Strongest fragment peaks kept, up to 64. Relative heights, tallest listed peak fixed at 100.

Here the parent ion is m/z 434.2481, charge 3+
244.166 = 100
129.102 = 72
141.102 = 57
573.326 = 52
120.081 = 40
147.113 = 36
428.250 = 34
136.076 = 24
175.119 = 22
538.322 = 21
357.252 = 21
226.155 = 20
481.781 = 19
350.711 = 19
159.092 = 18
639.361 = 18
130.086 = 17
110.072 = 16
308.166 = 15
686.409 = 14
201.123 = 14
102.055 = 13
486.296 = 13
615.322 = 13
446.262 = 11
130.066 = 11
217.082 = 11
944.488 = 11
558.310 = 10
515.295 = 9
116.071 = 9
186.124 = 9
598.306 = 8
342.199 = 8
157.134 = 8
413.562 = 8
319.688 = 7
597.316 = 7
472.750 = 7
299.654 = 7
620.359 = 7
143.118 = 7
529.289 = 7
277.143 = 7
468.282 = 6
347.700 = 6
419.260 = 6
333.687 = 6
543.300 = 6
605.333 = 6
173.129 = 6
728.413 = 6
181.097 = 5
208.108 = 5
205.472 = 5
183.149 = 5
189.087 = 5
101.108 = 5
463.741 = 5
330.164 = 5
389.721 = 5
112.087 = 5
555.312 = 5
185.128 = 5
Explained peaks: 101.11: K immonium | 102.06: E immonium | 129.10: y1-H2O | 130.09: y1-NH3 | 147.11: y1 | 159.09: W immonium | 173.13: int LS-CO | 186.12: b1 | 189.09: int SE-CO | 201.12: int LS | 217.08: int SE | 226.16: y2-H2O | 244.17: y2 | 299.65: b4-NH3^2+ | 308.17: b4^2+ | 330.16: int LSE | 357.25: y3 | 463.74: b7-H2O^2+ | 468.28: y4-H2O | 472.75: b7^2+ | 486.30: y4 | 529.29: b8^2+ | 555.31: y5-H2O | 558.31: y9^2+ | 573.33: y5 | 597.32: b4-H2O | 598.31: b4-NH3 | 615.32: b4 | 686.41: y6 | 728.41: b5 | 944.49: b7
Peptide call: (cam)-KKWDLSELPK
ID confidence: 90%
Modified residues: carbamidomethylation on the N-terminus; Molecular formula: C60H97N15O17; Calculated mass: 1299.7187 Da; Error: +2.9 ppm; Share of listed intensity explained: 56%; Source protein: Probable ATP-dependent RNA helicase DDX17 (DDX17, Q92841); Residues: 120-129; Organism: Homo sapiens; Measured neutral mass: 1299.722 Da; Order taken from the database: K2-D4

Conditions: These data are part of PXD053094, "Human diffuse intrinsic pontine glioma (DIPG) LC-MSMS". Origin (species): Homo sapiens. Conditions of this sample: material: anti-Flag immunoprecipitate from whole-cell lysate; extract: Flag affinity pull-down, SDS-PAGE gel bands. The proteins underwent trypsin digestion. Spectra were acquired by HCD fragmentation; the instrument was Q Exactive HF.